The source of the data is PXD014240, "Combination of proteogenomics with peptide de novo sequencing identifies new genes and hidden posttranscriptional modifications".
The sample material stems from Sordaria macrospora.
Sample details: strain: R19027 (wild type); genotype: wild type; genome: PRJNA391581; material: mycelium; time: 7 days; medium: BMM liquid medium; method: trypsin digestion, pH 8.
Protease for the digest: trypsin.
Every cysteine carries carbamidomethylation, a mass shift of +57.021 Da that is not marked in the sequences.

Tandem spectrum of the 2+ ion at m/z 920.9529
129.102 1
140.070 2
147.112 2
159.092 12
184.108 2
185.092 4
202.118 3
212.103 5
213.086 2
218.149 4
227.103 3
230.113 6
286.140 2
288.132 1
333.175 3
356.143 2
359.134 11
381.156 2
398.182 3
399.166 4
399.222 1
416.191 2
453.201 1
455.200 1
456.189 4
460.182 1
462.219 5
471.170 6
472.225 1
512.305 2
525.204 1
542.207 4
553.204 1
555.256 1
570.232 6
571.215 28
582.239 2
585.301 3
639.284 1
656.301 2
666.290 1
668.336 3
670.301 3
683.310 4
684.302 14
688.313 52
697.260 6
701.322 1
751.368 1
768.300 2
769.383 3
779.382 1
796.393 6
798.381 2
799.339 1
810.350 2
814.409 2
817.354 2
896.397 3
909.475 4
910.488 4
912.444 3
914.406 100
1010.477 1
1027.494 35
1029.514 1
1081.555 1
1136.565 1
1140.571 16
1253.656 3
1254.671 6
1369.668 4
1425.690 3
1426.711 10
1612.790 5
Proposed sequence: QTWGDLLLPEPEEDAK, 99%
Mods: none; Formula: C82H125N19O29; Matched intensity: 82%; From protein: Phosphoinositide phospholipase C (SMACR_07075, A0A8S8ZLH2); Residues: 370-385; Residues the ladder does not order: Q1-T2, G4-D5, P11-E12
Peak assignments:
  129.10 y(1)-H2O
  147.11 y(1)
  159.09 Imm-W
  202.12 a(2)
  212.10 b(2)-H2O
  213.09 b(2)-NH3
  218.15 y(2)
  227.10 internal-PE
  230.11 b(2)
  286.14 internal-GDL
  288.13 internal-TW
  333.18 y(3)
  356.14 internal-EPE
  359.13 internal-WGD
  398.18 b(3)-H2O
  399.17 b(3)-NH3
  399.22 internal-GDLL
  416.19 b(3)
  455.20 b(4)-H2O
  456.19 b(4)-NH3
  460.18 internal-TWGD
  462.22 y(4)
  471.17 internal-PEED
  542.21 internal-PEEDA
  570.23 b(5)-H2O
  571.22 b(5)-NH3
  582.24 internal-PEPEE
  670.30 y(6)-H2O
  683.31 b(6)-H2O
  684.30 b(6)-NH3
  688.31 y(6)
  701.32 b(6)
  796.39 b(7)-H2O
  799.34 y(7)-H2O
  814.41 b(7)
  817.35 y(7)
  896.40 y(8)-H2O
  909.48 b(8)-H2O
  914.41 y(8)
  1027.49 y(9)
  1136.57 b(10)-NH3
  1140.57 y(10)
  1253.66 y(11)